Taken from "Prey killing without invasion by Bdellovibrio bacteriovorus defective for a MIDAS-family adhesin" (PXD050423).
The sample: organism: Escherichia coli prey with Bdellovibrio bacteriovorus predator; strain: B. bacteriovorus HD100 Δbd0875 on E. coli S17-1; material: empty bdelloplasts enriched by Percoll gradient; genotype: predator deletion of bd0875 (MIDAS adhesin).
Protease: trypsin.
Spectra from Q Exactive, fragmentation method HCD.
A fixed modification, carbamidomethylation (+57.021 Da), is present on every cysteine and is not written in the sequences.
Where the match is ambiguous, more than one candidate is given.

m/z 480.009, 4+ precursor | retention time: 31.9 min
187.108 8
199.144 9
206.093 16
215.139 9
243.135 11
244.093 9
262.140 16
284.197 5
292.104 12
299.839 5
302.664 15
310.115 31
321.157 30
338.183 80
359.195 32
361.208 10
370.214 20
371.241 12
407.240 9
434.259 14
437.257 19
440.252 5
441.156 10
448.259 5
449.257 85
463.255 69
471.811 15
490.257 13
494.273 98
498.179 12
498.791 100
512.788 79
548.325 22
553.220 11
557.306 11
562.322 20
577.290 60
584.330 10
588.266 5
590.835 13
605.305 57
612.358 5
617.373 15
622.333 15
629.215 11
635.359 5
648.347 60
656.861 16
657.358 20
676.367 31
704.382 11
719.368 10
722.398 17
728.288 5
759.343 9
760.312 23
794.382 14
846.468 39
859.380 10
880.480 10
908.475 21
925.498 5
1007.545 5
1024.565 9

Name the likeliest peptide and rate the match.
ERRPLSWVVGDQGVYR (99%)

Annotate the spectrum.
199.14 VV internal; 244.09 DQ internal; 321.16 y2-17; 338.18 y2; 361.21 b6-18(2+); 370.21 b6(2+); 437.26 y3; 463.26 b7(2+); 494.27 y4; 512.79 b8(2+); 562.32 b9(2+); 590.84 b10(2+); 605.31 y5-17; 622.33 y5; 635.36 b5-17; 648.35 b11(2+); 722.40 b6-17; 794.38 y7; 908.48 b7-17; 925.50 b7; 1007.55 b8-17; 1024.57 b8

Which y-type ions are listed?
y2, y3, y4, y5 and y7.

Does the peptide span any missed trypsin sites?
1 altogether: after R2.